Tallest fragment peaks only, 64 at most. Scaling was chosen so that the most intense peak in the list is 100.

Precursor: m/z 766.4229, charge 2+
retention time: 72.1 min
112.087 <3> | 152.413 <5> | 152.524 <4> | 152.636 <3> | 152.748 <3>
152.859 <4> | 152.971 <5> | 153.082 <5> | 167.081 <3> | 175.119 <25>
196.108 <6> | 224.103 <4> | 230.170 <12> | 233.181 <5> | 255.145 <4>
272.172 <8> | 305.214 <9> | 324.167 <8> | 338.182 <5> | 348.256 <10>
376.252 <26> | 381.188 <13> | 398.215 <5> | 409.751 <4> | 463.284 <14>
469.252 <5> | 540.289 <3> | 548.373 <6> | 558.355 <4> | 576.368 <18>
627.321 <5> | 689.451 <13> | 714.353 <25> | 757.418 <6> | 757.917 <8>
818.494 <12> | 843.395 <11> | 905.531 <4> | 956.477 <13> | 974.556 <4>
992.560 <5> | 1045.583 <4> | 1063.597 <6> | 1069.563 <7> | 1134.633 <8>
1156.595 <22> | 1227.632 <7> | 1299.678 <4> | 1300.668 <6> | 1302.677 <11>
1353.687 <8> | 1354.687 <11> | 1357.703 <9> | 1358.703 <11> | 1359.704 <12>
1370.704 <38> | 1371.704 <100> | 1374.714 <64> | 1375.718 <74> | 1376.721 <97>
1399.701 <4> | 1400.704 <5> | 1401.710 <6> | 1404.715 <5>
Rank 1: (tmtpro)-ASLLESSAAGS(-h2o)PR
Confidence: high
Modifications: a TMTpro tag on the N-terminus and dehydration on S11
Chemical formula: C59[13C]7H111N17[15N]2O22
Theoretical neutral mass: 1530.8327 Da
Explained intensity: 37%
From protein: A-kinase anchor protein 5 (Akap5, D3YVF0)
Protein positions: 241-253
Measured neutral mass: 1530.831 Da
Fragment matches:
* 112.087 = R-NH3 immonium
* 175.119 = y1
* 224.103 = int. GS(-h2o)P
* 255.145 = y2-NH3
* 272.172 = y2
* 305.214 = whole tag
* 324.167 = y3-NH3
* 348.256 = a1
* 376.252 = b1
* 381.188 = y4-NH3
* 398.215 = y4
* 463.284 = b2
* 469.252 = y5
* 540.289 = y6
* 548.373 = a3
* 558.355 = b3-H2O
* 576.368 = b3
* 627.321 = y7
* 689.451 = b4
* 714.353 = y8
* 757.418 = p-H2O 2+
* 757.917 = p-NH3 2+
* 818.494 = b5
* 843.395 = y9
* 905.531 = b6
* 956.477 = y10
* 974.556 = b7-H2O
* 992.560 = b7
* 1045.583 = b8-H2O
* 1063.597 = b8
* 1069.563 = y11
* 1134.633 = b9
* 1156.595 = y12

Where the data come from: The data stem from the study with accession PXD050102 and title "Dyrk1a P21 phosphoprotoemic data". The sample analysed here came from Mus musculus. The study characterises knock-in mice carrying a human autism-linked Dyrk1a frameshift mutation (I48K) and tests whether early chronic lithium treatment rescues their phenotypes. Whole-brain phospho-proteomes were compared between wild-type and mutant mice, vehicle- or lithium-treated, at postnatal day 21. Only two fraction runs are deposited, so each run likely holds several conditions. Experimental condition: material: whole brain; time: postnatal day 21; extract: phosphopeptide immunoaffinity enrichment. The protease here was trypsin. Spectra from Orbitrap Fusion, fragmentation method HCD.